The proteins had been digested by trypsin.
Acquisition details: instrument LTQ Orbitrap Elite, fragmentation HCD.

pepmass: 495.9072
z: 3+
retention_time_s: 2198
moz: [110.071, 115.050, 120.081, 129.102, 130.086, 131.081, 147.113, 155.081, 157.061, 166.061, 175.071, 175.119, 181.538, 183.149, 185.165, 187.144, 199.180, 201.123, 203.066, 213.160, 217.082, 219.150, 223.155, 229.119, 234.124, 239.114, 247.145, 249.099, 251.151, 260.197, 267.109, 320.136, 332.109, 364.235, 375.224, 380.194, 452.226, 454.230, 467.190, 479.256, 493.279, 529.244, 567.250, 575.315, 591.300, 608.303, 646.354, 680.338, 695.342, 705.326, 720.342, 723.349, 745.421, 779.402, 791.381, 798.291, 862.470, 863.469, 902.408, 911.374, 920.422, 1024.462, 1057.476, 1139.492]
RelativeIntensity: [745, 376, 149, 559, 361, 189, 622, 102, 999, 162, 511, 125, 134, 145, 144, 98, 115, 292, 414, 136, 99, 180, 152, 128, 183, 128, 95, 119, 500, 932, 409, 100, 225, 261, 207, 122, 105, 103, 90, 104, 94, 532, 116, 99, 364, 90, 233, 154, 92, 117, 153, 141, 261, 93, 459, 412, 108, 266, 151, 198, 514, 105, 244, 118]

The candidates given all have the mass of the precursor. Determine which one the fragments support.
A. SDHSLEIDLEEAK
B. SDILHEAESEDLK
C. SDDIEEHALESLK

B, SDILHEAESEDLK.

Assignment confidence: secure, 99%
Fragment ions: immonium H = 110.07, y1-H2O = 129.10, y1-NH3 = 130.09, y1 = 147.11, a2 = 175.07, internal-DI-CO = 201.12, b2 = 203.07, internal-ES = 217.08, internal-LH-CO = 223.16, internal-DI = 229.12, internal-HE-CO = 239.11, internal-HE-H2O = 249.10, internal-LH = 251.15, y2 = 260.20, internal-HE = 267.11, internal-SED = 332.11, internal-ILH = 364.24, y3 = 375.22, internal-LHE = 380.19, internal-HEAE = 467.19, internal-ILHE = 493.28, y9^2+ = 529.24, y5 = 591.30, b6 = 695.34, y6 = 720.34, y7 = 791.38, y8-H2O = 902.41, y8 = 920.42, y9 = 1057.48